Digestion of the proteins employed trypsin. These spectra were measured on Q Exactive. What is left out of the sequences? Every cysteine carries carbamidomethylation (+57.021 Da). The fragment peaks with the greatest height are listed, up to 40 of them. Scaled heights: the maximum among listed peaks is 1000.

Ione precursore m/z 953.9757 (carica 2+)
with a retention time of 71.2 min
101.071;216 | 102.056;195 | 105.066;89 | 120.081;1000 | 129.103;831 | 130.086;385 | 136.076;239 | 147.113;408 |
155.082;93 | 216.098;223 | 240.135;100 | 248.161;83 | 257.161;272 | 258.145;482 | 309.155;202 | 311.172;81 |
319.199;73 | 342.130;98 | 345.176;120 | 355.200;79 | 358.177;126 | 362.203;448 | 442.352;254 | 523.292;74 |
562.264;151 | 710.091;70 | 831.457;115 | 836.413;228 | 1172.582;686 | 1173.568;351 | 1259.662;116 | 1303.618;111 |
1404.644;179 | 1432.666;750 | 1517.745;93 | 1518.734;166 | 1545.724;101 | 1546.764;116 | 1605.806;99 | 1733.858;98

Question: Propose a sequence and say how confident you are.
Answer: (-17.03)-QVFFGIRPEDMELSQK (0.99)

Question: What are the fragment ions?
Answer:
101.071  imm Q
102.056  imm E
120.081  imm F
129.103  y1-H2O
130.086  y1-NH3
147.113  y1
216.098  int SQ
257.161  y2-H2O
258.145  y2-NH3
342.130  int PED
345.176  y3-NH3
358.177  b3
362.203  y3
562.264  b5
831.457  b7
1172.582  b10
1303.618  b11
1432.666  b12
1517.745  a13
1545.724  b13

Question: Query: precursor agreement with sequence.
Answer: +3.9 ppm, based on a calculated m/z of 953.9720.